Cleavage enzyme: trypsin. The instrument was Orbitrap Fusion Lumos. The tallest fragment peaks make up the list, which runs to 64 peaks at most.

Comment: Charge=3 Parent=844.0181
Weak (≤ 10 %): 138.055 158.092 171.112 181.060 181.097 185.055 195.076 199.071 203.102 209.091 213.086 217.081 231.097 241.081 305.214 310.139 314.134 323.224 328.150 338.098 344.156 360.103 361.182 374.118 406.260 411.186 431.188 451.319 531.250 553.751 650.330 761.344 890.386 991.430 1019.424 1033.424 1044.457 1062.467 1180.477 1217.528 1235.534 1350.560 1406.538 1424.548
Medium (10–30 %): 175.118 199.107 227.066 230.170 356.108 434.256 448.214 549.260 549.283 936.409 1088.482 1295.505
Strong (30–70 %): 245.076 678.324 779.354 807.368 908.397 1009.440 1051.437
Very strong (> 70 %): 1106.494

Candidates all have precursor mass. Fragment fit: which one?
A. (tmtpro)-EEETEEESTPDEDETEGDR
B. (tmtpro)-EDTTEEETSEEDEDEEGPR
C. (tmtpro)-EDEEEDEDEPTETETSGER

Select C ((tmtpro)-EDEEEDEDEPTETETSGER). How many b and y ions match? 2 for A, 4 for B and 21 for C.

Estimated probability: 99%
Matched peaks: y1 at 175.12; y3 at 361.18; y3(2+) at 181.10; y4 at 448.21; y5 at 549.26; y7 at 779.35; y8 at 908.40; y9 at 1009.44; y10 at 1106.49; y10(2+) at 553.75; y11 at 1235.53; y12 at 1350.56; b1 at 434.26; b2 at 549.28; b3 at 678.32; b4 at 807.37; b5 at 936.41; b6 at 1051.44; b7 at 1180.48; b8 at 1295.51; b9 at 1424.55; y1-NH3 at 158.09; y3-NH3 at 344.16; y4-NH3 at 431.19; y5-H2O at 531.25; y7-H2O at 761.34; y8-H2O at 890.39; y9-H2O at 991.43; y10-H2O at 1088.48; y11-H2O at 1217.53; b6-H2O at 1033.42; b9-H2O at 1406.54; a1 at 406.26; a3 at 650.33; int PT-CO at 171.11; int PT at 199.11; int TE-CO at 203.10; int TE-H2O at 213.09; int DE-CO at 217.08; int DE-H2O at 227.07; int TE at 231.10; int DE at 245.08; int EPT-H2O at 310.14; int EPT at 328.15; int DEE-H2O at 356.11; int DED at 360.10; int DEE at 374.12; cleaved tag at 305.21